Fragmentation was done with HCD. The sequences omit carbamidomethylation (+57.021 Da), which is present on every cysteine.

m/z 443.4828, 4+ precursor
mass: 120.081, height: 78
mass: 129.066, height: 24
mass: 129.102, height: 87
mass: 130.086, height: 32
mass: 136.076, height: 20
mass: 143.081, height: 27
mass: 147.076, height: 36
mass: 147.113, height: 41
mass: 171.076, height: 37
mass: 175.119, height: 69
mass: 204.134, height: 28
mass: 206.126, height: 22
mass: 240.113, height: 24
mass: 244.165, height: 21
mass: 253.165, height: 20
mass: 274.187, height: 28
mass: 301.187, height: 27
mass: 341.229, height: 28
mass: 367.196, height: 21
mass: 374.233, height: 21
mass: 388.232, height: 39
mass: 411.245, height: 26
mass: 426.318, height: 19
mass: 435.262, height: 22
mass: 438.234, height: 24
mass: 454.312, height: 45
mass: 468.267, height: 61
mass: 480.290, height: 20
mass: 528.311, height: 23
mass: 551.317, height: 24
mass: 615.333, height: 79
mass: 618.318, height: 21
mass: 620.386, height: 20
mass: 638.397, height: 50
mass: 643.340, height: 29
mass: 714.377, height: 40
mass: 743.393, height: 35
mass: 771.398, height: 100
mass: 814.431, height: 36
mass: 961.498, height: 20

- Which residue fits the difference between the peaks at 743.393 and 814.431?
  The gap is 71.038, which matches alanine (A), residue mass 71.037.

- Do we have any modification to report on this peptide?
  No, there is none to report.

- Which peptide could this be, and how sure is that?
  SSQLKEHFAQFGHVR (confident)

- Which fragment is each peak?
    120.081 immonium F
  147.076 a2
  175.119 y1
  206.126 y3++
  274.187 y2
  411.245 y3
  468.267 y4
  615.333 y5
  743.393 y6
  814.431 y7
  961.498 y8

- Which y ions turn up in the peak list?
  y1, y2, y3, y4, y5, y6, y7 and y8.

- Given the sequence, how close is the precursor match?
  Using the theoretical m/z of 443.4813, one obtains an error of +3.4 ppm.